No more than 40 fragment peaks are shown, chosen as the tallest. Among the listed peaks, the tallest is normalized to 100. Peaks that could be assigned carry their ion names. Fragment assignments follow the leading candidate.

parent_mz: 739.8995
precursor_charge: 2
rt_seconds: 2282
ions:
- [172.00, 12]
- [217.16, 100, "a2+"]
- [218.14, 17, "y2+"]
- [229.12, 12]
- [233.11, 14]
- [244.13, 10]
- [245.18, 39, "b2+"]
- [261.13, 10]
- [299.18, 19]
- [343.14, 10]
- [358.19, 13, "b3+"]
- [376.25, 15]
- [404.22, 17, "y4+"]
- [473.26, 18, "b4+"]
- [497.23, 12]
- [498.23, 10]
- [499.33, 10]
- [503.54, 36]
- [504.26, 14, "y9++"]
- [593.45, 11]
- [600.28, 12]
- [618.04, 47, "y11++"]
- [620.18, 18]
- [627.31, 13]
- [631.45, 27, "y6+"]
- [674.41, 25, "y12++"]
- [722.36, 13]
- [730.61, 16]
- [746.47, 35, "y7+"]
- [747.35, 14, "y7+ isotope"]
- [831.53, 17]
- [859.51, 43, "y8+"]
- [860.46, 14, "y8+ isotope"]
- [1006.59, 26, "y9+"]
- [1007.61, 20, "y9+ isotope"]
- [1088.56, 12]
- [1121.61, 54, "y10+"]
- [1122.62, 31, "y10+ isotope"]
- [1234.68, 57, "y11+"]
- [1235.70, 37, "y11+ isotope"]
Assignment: MILDFIDKVGEAK
Confidence: 99%
Calculated monoisotopic mass: 1477.7851 Da
Explained intensity: 70%
Bonds covered: 9 of 12
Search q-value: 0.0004
Observed mass: 1477.784 Da
Residues whose order the peaks leave open: K8-V9, G10-E11, A12-K13

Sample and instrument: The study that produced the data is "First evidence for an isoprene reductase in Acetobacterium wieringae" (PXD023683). Protease for the digest: trypsin. The fragmentation method was HCD, and the measurements were made on Orbitrap Fusion Lumos. Fragments were measured at unit resolution, so match them within 0.5 m/z.